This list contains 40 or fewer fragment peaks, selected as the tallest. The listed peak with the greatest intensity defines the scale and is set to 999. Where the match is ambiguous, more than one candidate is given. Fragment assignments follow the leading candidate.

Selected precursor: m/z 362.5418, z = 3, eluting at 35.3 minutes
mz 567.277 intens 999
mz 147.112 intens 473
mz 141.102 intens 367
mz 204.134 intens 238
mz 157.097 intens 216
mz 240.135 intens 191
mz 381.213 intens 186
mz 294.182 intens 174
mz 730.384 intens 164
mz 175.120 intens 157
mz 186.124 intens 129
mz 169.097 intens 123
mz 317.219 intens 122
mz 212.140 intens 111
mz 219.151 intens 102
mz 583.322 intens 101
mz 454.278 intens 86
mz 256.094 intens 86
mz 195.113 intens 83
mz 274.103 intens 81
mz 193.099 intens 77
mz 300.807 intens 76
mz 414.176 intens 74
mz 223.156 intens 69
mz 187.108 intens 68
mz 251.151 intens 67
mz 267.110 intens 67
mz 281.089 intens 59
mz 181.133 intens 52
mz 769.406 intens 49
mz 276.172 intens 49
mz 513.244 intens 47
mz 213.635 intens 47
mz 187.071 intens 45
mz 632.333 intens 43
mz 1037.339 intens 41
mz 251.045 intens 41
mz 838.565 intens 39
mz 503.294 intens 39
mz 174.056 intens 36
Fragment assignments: y1 at 147.11, y2 at 204.13, b2-NH3 at 240.14, y6 at 730.38, y2-H2O at 186.12, y3 at 317.22, y5 at 583.32, y4 at 454.28, internal-FEH at 414.18, y2-NH3 at 187.11, b6 at 769.41, internal-VFEH at 513.24, b5 at 632.33, b4 at 503.29
Peptide candidates:
  AK(cam)VFEHIGK	0.40
  (cam)-AKVFEHIGK	0.30
The doubt is over which residue is modified.
Measured neutral mass: 1084.604 Da

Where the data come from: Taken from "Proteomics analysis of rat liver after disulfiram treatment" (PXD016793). The sample under study is from Rattus norvegicus. Experimental condition: strain: Sprague-Dawley; material: liver; treatment: none (standard diet alone); dose: 0 mg/kg body weight; medium: standard diet; time: 12 weeks. Protease used: trypsin. The mass spectrometer used was Q Exactive, with HCD as the fragmentation method.